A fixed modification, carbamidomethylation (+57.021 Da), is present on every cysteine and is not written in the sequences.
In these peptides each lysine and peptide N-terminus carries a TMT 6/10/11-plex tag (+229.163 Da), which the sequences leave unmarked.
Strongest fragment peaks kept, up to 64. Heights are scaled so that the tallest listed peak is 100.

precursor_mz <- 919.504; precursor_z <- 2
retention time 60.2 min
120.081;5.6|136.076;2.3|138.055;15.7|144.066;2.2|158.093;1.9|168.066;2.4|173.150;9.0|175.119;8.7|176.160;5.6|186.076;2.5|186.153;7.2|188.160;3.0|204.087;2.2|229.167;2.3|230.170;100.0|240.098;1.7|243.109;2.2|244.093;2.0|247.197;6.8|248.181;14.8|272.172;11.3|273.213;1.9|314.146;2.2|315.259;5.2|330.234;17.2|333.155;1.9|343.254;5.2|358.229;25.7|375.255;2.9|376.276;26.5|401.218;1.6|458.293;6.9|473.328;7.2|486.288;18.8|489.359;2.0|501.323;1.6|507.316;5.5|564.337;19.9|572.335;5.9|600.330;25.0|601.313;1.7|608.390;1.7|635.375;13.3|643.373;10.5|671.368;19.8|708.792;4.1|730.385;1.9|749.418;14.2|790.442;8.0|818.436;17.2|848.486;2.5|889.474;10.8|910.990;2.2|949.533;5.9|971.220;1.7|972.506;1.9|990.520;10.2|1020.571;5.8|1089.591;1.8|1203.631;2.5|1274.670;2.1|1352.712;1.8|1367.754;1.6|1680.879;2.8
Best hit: QQNAFATVNAGMK 99%
Mods: only the fixed ones; Monoisotopic mass: 1836.9922 Da; Backbone bonds with an ion: 12 of 12; From protein: Aldehyde oxidase 3 (Aox3, G3X982); Location: 434-446; Taxon: Mus musculus; Precursor neutral mass: 1836.993 Da
Peaks accounted for:
imm. F: 120.08
cleaved tag: 230.17
internal QN: 243.11
internal QNA: 314.15
a1: 330.23
internal NAF: 333.16
b1: 358.23
y1: 376.28
a2: 458.29
b2: 486.29
y2: 507.32
y3: 564.34
a3: 572.34
b3: 600.33
y4: 635.38
a4: 643.37
b4: 671.37
y5: 749.42
a5: 790.44
b5: 818.44
y6: 848.49
b6: 889.47
precursor-17^2: 910.99
y7: 949.53
b7-18: 972.51
b7: 990.52
y8: 1020.57
b8: 1089.59
b9: 1203.63
b10: 1274.67
y11: 1352.71

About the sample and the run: Sample species: Mus musculus. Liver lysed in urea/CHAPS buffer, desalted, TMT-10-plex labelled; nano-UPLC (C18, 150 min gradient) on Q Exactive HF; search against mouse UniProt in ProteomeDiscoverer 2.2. Conditions of this sample: material: liver. Enzymatic digestion was performed using trypsin. Instrument for these spectra: Q Exactive HF.